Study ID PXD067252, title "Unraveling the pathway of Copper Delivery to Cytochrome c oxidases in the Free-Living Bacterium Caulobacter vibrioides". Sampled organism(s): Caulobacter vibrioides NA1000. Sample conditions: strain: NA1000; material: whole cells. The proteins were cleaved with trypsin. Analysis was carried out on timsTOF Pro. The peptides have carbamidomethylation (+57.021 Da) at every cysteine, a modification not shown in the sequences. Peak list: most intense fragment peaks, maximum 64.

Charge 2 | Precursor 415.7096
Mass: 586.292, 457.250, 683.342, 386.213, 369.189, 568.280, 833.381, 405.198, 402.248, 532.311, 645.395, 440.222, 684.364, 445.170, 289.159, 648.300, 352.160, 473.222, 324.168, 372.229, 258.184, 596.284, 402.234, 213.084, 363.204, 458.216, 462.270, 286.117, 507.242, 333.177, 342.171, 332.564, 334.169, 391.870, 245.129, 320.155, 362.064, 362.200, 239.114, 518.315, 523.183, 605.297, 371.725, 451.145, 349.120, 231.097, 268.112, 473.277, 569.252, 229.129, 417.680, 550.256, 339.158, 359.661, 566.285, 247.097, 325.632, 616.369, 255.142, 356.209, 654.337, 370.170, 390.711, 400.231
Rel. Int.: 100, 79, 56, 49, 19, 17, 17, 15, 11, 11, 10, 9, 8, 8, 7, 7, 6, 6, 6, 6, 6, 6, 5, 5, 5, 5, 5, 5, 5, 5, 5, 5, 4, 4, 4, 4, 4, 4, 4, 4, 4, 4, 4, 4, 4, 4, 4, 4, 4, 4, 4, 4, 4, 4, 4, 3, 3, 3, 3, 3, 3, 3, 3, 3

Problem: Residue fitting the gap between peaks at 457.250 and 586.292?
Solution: Here the gap is 129.042, a match for glutamate (E) with its residue mass of 129.043.

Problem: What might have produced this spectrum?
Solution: FPEAPNR
Probability: 0.99

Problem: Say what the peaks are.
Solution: 289.159 = y2; 386.213 = y3; 457.250 = y4; 229.129 = y4²⁺; 586.292 = y5; 683.342 = y6; 342.171 = y6²⁺; 245.129 = b2; 369.189 = y3-NH3; 440.222 = y4-NH3; 568.280 = y5-H2O; 333.177 = y6-H2O²⁺

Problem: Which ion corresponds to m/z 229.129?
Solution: The peak at m/z 229.129 is assigned to y4²⁺, which represents the last 4 residues (APNR), charge 2+.

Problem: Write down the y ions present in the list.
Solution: y2, y3, y4, y5 and y6.

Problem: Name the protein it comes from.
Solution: Membrane alanine aminopeptidase (CCNA_01202, A0A0H3C5Y0), residues 773 to 779.

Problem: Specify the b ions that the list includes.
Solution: b2.